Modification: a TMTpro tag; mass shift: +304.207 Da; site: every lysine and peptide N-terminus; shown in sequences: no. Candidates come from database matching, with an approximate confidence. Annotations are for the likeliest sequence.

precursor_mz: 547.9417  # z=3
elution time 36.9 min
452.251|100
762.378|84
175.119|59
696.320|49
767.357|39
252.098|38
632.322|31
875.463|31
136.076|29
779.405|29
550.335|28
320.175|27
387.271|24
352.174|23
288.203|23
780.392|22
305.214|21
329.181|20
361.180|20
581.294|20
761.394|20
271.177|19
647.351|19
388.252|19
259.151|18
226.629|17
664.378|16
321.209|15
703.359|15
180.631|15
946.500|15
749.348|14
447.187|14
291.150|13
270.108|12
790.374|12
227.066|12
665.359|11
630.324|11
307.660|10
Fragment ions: nothing assigned
Candidate sequences: unassigned

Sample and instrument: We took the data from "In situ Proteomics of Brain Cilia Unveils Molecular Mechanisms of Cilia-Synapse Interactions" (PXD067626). The sample comes from Mus musculus. Experimental condition: extract: streptavidin-enriched biotinylated proteins; fraction: fraction 3. Protein digestion was performed with trypsin. For these spectra the fragmentation method was HCD.